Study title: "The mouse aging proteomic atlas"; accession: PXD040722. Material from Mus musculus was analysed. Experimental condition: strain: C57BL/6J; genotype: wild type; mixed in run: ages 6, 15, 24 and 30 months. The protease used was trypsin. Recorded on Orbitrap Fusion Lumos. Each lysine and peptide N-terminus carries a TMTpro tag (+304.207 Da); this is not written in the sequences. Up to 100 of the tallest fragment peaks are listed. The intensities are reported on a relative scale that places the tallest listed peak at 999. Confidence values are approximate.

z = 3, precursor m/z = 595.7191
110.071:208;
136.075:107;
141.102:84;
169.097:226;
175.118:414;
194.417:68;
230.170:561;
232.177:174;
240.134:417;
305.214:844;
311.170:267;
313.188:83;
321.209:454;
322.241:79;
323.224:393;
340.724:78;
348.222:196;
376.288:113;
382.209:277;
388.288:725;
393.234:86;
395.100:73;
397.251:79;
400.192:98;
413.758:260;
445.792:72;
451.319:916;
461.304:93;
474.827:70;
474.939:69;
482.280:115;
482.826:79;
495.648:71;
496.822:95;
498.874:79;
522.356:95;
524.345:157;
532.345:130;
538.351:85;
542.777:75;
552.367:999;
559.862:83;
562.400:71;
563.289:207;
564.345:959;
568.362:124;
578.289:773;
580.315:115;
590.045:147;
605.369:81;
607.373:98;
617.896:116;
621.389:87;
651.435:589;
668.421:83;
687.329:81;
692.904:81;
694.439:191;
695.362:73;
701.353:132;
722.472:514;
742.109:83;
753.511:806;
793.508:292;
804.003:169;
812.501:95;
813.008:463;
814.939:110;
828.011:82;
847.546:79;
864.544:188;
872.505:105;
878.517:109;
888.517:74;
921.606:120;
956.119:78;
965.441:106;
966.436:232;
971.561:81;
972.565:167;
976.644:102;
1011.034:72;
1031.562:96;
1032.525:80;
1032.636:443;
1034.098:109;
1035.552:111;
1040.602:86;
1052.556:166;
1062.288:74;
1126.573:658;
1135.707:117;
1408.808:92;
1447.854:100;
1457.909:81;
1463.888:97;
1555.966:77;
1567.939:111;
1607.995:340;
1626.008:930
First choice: KP(+15.99)AAAAVTK
ID confidence: medium, 75%
Labelled peaks: {"y2": 552.367, "y1": 451.319, "whole tag": 305.214, "y3": 651.435, "y4": 722.472, "y5": 793.508, "y6": 864.544, "p-NH3+++": 590.045, "b5++": 532.345, "b3": 921.606, "b4++": 496.822, "b3++": 461.304}